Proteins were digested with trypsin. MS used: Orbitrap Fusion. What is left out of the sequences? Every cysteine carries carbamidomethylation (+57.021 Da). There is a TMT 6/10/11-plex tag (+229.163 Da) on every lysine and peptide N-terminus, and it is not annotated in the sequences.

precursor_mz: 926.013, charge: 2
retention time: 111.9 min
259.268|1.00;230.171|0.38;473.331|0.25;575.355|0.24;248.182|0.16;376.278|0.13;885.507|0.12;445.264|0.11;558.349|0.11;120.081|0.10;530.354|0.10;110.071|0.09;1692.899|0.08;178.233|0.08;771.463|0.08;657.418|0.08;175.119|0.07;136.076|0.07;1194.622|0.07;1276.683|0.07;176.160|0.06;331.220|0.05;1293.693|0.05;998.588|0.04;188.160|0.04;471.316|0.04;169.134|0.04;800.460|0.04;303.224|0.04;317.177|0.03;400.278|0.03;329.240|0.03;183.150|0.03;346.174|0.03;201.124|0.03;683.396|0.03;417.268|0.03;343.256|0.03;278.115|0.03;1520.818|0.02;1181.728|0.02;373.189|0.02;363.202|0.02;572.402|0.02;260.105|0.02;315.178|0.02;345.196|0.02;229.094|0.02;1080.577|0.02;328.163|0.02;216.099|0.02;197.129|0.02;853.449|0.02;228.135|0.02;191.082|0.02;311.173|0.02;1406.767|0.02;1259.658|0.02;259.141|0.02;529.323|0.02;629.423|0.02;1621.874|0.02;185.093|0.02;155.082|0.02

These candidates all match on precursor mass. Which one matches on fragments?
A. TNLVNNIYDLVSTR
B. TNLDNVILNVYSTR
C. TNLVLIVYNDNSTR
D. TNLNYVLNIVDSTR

Selected: A, TNLVNNIYDLVSTR. Series b and y, matched ions: 17 for A, 8 for B, 10 for C and 8 for D.

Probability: 99%
Peak assignments: 136.076 = Imm-Y; 175.119 = y_1; 230.171 = tag ion; 259.141 = y_2-NH3; 303.224 = a_1; 328.163 = internal VNN; 331.220 = b_1; 346.174 = y_3-NH3; 363.202 = y_3; 417.268 = a_2; 445.264 = b_2; 530.354 = a_3; 558.349 = b_3; 575.355 = y_5; 629.423 = a_4; 657.418 = b_4; 771.463 = b_5; 853.449 = y_7; 885.507 = b_6; 998.588 = b_7; 1080.577 = y_9; 1194.622 = y_10; 1259.658 = b_9-NH3; 1276.683 = b_9; 1293.693 = y_11; 1406.767 = y_12; 1520.818 = y_13